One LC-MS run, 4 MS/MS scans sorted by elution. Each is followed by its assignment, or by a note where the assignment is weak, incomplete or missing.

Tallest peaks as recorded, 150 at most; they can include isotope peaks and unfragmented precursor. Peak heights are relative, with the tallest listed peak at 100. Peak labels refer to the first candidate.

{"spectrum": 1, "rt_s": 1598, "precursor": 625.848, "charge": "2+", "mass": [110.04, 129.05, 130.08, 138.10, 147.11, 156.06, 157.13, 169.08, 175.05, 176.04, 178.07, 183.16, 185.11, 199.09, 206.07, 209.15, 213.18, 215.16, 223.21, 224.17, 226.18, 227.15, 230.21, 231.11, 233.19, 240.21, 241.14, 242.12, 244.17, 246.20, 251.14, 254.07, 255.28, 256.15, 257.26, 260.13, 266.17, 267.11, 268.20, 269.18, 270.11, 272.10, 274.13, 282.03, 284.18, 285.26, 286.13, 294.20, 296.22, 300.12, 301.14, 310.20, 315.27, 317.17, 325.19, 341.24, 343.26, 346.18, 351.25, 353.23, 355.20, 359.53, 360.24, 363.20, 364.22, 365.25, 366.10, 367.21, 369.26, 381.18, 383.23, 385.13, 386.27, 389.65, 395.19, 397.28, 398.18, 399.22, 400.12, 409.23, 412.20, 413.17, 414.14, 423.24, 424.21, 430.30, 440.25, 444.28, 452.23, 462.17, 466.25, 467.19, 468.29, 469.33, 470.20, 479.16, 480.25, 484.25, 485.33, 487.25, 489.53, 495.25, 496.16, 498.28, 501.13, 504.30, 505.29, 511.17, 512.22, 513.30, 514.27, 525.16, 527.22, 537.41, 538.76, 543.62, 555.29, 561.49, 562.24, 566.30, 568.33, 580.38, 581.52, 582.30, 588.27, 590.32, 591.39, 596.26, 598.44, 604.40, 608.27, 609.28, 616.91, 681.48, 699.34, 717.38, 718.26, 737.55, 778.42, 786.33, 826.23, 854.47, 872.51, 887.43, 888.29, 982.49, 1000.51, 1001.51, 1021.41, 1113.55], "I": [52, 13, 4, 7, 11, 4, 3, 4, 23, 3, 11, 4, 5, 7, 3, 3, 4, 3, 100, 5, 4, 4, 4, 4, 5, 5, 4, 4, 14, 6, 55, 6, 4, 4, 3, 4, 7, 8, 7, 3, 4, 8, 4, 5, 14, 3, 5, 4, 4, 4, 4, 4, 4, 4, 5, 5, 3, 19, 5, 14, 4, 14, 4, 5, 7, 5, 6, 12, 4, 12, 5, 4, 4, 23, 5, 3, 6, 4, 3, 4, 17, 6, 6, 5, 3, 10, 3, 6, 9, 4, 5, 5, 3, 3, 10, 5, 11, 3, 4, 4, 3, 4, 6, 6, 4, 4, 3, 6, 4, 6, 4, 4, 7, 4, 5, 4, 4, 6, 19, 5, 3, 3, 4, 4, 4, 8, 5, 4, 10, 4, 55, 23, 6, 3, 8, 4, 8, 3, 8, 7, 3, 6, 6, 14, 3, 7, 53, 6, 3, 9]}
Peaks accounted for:
147.11,y1
284.18,y2
514.27,y4
699.34,y5
887.43,y7
1000.51,y8
1113.55,y9
251.14,b2
364.22,b3
129.05,y1-H2O
266.17,y2-H2O
267.11,y2-NH3
395.19,y3-H2O
982.49,y8-H2O
233.19,b2-H2O
346.18,b3-H2O
223.21,a2
888.29,y7 M+1
1001.51,y8 M+1
Possible sequences:
1. HIITSK[+57.0215]TEHK	about even
Precursor neutral mass: 1249.681 Da

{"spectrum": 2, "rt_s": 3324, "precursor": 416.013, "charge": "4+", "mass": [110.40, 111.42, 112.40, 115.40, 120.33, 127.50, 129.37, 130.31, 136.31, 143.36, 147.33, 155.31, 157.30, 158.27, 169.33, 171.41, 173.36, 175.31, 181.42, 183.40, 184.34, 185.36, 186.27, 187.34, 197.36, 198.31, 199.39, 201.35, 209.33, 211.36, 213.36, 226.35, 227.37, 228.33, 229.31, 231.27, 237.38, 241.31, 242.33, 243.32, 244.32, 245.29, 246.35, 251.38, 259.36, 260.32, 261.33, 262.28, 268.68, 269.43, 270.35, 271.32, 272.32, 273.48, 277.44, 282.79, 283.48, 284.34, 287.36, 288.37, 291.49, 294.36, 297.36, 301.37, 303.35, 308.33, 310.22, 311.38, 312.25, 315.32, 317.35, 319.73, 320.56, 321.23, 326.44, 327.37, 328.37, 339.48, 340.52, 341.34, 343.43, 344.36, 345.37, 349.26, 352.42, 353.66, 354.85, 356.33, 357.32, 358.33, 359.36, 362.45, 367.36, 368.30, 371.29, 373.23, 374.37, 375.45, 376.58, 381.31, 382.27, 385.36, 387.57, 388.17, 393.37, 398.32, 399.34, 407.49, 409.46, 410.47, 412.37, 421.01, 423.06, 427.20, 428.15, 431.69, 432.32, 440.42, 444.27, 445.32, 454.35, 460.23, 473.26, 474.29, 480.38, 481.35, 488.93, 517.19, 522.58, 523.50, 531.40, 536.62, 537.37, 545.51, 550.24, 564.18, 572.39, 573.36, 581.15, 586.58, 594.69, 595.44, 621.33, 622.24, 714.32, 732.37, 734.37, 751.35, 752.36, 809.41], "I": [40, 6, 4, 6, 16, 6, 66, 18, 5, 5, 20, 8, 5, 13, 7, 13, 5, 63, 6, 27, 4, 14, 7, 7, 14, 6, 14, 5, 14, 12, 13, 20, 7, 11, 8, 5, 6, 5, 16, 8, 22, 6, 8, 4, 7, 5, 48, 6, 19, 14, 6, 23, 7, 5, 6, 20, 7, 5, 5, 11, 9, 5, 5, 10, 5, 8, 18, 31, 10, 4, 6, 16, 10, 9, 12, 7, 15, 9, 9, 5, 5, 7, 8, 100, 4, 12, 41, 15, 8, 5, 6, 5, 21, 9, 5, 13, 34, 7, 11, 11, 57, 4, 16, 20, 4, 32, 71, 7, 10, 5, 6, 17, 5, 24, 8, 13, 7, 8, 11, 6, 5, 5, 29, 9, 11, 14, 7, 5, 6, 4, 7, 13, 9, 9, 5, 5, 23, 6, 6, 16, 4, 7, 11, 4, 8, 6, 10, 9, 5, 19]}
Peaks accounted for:
147.33,y1
261.33,y2
374.37,y3
473.26,y4
572.39,y5
155.31,b1
226.35,b2
373.23,b3
444.27,b4
291.49,b5++
376.58,b7++
440.42,b8++
545.51,b10++
129.37,y1-H2O
345.37,a3
356.33,b3-NH3 or y3-H2O
110.40,Imm-H
120.33,Imm-F
375.45,y3 M+1
474.29,y4 M+1
573.36,y5 M+1
Possible sequences:
1. [+26.0157]-KAFAHGLKPIVVINK	highly likely
Mods: an acetaldehyde adduct on the N-terminus
Monoisotopic mass: 1660.0188 Da
Precursor neutral mass: 1660.023 Da

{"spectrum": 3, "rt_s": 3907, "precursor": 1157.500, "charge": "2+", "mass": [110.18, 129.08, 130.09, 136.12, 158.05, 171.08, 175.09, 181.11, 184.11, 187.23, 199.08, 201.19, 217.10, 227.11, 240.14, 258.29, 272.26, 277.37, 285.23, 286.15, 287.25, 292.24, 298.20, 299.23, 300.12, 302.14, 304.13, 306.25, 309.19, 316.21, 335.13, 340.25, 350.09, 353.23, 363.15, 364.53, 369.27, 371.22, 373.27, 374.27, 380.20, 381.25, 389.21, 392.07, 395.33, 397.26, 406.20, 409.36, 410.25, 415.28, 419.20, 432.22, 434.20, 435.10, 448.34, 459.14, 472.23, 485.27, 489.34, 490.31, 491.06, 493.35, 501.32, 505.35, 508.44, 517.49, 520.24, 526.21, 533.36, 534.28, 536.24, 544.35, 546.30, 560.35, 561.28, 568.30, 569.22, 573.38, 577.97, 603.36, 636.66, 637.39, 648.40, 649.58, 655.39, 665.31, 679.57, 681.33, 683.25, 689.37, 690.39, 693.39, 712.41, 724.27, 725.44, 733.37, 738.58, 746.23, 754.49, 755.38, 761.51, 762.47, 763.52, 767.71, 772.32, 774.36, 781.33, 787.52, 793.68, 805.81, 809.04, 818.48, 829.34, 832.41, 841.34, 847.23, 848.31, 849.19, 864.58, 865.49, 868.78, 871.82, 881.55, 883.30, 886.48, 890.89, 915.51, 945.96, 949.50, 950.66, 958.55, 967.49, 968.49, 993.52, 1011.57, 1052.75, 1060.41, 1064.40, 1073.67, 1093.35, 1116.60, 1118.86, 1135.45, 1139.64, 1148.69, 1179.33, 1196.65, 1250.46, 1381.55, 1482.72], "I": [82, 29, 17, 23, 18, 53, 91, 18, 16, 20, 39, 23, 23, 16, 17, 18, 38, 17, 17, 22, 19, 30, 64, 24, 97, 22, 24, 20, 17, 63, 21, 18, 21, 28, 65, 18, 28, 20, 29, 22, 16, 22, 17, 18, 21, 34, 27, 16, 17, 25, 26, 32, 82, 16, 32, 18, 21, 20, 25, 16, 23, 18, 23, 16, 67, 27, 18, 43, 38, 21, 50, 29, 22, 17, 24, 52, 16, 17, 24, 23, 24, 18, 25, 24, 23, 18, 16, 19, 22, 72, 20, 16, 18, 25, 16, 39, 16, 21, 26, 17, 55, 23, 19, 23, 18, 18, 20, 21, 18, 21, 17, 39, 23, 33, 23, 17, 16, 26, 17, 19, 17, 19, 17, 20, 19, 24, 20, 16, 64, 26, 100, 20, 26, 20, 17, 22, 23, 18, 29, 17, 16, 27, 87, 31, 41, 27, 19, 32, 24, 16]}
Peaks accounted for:
175.09,y1
304.13,y2
432.22,y3
561.28,y4
689.37,y5
818.48,y6
949.50,y7
1135.45,y8
1250.46,y9
1381.55,y10
1482.72,y11
841.34,y14++
958.55,y16++
171.08,b2
300.12,b3
536.24,b5
761.51,b8
832.41,b9
1064.40,b11
158.05,y1-NH3
286.15,y2-H2O
381.25,b4-H2O
272.26,a3
371.22,a4
733.37,a8
1148.69,parent-H2O++
110.18,Imm-H
762.47,b8 M+1
950.66,y7 M+1
Possible sequences:
1. IGEVHD[-18.0106]GAATMDWMEQEQER	highly likely
Mods: dehydration on D6
Monoisotopic mass: 2312.9790 Da
Precursor neutral mass: 2312.985 Da

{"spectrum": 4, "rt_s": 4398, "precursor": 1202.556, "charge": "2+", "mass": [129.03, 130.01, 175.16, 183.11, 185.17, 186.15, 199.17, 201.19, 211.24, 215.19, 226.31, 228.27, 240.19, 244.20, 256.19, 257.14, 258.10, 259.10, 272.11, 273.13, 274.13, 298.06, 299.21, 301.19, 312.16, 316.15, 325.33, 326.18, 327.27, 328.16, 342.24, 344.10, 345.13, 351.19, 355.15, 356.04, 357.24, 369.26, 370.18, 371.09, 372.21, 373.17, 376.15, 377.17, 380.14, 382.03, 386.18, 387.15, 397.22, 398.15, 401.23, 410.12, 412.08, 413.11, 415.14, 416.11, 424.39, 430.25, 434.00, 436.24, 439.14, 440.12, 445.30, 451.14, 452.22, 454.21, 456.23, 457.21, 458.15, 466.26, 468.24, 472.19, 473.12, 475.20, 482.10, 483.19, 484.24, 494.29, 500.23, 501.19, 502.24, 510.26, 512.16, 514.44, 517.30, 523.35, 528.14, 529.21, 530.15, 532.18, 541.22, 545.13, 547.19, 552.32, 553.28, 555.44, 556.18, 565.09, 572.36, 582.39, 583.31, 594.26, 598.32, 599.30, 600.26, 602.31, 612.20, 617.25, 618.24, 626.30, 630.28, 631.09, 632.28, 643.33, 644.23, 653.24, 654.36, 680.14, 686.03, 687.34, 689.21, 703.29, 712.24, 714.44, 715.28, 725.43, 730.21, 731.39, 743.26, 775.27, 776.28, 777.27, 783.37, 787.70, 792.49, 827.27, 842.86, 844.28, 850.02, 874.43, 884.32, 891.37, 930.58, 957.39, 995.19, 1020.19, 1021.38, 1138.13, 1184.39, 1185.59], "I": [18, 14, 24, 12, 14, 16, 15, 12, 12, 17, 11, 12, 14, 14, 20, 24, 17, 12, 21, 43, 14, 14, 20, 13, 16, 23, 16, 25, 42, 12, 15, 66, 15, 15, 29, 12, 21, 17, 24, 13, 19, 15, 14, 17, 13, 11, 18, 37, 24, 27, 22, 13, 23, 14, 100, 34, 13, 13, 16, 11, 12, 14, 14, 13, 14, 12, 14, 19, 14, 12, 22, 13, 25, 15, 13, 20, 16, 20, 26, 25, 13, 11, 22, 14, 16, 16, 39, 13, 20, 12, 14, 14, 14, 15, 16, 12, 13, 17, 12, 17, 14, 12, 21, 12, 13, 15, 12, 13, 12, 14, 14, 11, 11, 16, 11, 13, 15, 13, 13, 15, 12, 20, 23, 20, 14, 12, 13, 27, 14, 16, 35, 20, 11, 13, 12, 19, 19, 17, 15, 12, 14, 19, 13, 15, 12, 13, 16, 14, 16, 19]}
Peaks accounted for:
776.28,y6
891.37,y7
273.13,b3
344.10,b4
415.14,b5
528.14,b6
643.33,b7
129.03,y1-H2O
475.20,y4-NH3
398.15,b5-NH3
510.26,b6-H2O
626.30,b7-NH3
316.15,a4
387.15,a5
500.23,a6
416.11,b5 M+1
529.21,b6 M+1
777.27,y6 M+1
Possible sequences:
1. ASNAAIDGTIENILEDHM[+15.9949]ESEK at M+1	about even
Precursor neutral mass: 2403.097 Da (M+1 peak)

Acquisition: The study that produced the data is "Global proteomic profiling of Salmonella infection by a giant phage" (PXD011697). Species: Salmonella phage SPN3US. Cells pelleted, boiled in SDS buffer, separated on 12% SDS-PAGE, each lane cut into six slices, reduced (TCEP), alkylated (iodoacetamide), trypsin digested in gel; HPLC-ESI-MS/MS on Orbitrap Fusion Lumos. Conditions of this sample: material: cells; medium: M9CA medium with glucose. Protease for the digest: trypsin. Spectra were acquired on Orbitrap Fusion Lumos. The fragment scans are low resolution (about ±0.5 m/z).